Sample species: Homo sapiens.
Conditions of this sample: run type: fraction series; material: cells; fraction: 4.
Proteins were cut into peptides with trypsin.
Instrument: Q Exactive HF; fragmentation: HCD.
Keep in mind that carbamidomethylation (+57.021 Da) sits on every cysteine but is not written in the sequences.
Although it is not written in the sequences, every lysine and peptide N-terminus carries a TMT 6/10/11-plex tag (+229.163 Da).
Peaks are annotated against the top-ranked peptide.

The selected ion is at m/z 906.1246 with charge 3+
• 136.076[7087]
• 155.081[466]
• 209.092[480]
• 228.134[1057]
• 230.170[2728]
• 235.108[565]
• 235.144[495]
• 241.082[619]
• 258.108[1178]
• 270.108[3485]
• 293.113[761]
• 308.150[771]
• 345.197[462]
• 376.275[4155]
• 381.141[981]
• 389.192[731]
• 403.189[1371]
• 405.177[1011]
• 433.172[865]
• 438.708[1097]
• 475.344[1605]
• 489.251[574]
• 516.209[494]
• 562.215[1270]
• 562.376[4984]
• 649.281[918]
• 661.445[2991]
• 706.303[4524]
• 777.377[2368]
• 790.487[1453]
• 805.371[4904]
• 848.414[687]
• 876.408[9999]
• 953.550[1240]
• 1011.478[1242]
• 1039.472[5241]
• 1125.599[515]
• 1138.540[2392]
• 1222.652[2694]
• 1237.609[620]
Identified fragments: 876.408 [b7] | 136.076 [imm. Y] | 1039.472 [b8] | 562.376 [y3] | 805.371 [b6] | 706.303 [b5] | 376.275 [y1] | 270.108 [internal-PGD] | 661.445 [y4] | 230.170 [whole tag] | 1222.652 [y9] | 1138.540 [b9] | 777.377 [a6] | 475.344 [y2] | 790.487 [y5] | 562.215 [internal-PGDYE] | 1011.478 [a8] | 953.550 [y6] | 258.108 [internal-QE] | 228.134 [internal-VQ] | 649.281 [b4] | 433.172 [internal-PGDY] | 293.113 [internal-YE] | 848.414 [a7] | 1237.609 [b10] | 489.251 [b3] | 235.108 [internal-AY] | 1125.599 [y8] | 155.081 [internal-PG] | 345.197 [b1]
Best hit: DGSCGVAYVVQEPGDYEVSVK 0.99
Modifications: only the fixed ones
Monoisotopic mass: 2715.3467 Da
Precursor mass error: +1.9 ppm
Explained intensity: 90%
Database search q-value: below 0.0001
From protein: Filamin-A (FLNA, P21333)
Residues whose order the peaks leave open: G2-S3, Q11-E12, G14-D15